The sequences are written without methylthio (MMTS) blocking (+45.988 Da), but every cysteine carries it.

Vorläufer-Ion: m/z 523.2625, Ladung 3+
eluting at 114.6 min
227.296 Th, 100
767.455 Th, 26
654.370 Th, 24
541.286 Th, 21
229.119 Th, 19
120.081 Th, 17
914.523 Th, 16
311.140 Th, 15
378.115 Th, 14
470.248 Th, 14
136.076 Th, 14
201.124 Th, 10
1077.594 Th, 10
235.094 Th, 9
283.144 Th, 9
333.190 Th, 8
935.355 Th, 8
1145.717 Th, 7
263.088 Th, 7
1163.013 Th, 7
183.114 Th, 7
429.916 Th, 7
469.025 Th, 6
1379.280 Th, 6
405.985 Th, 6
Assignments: y3 333.190; y4 470.248; y5 541.286; y6 654.370; y7 767.455; y8 914.523; y9 1077.594; b2 229.119; b3 378.115; a2 201.124; int(CL-CO) 235.094; int(CL) 263.088; int(YF-CO) 283.144; int(YF) 311.140; F immonium 120.081; Y immonium 136.076
Putative peptide: LDCLYFLLAHASR 0.99
Formula: C71H110N18O18S2; Share of listed intensity explained: 60%; Cleavages seen: 9 of 12; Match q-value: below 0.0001; Neutral mass: 1566.766 Da; Order taken from the database: L1-D2, A11-R13

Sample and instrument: The sample material stems from Arabidopsis thaliana. Sample conditions: strain: Col-0; material: seedlings, 7-day-old; extract: streptavidin pull-down of biotinylated proteins, on-bead trypsin digest. Proteins were proteolysed with trypsin. Spectra were acquired by HCD fragmentation; the instrument was Orbitrap Exploris 480.